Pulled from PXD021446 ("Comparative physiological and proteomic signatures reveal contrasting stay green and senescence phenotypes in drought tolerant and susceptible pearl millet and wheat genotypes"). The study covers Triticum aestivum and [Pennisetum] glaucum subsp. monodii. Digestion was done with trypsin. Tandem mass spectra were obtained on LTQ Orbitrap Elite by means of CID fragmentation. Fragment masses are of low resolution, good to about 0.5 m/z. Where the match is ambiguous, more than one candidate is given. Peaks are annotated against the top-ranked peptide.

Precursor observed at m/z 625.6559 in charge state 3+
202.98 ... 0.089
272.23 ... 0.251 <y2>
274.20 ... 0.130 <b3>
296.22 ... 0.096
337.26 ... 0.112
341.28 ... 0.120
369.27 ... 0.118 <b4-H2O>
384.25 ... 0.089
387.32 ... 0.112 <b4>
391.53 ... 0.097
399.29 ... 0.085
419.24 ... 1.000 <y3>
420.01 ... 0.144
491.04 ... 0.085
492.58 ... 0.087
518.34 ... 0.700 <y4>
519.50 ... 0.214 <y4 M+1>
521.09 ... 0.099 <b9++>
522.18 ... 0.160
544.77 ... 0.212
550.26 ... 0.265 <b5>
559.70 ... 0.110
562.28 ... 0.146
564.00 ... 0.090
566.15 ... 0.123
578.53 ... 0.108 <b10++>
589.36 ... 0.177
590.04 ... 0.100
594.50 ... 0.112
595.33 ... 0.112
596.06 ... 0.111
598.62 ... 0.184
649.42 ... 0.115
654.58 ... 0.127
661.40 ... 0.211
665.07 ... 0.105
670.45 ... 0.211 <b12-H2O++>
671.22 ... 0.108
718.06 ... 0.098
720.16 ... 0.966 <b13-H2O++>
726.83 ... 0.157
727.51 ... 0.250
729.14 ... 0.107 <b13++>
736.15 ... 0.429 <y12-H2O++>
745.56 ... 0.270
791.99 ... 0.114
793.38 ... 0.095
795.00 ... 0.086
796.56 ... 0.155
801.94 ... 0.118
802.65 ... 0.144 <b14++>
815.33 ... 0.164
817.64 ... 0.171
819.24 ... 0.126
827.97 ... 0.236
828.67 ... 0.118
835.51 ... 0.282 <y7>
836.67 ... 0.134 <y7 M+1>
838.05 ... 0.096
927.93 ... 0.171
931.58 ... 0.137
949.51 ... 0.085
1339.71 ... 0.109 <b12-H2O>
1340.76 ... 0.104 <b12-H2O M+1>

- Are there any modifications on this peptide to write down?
  No modification to report.

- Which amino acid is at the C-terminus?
  R = arginine.

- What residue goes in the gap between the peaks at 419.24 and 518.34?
  gap=99.10; residue=valine (V); residue mass=99.07

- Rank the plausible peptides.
  SDALYTYILDTTVFPR 0.99

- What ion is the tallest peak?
  You are looking at y3 at m/z 419.24, which corresponds to the last 3 residues (FPR), charge 1+.

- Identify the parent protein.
  tricin synthase (LOC123157223, A0A3B6SI45, Triticum aestivum), residues 81 to 96; the same sequence is also encoded elsewhere (other genes: 3).

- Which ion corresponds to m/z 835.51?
  Ion y7 is the peak at m/z 835.51: the last 7 residues (DTTVFPR), charge 1+.

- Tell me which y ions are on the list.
  y2, y3, y4 and y7.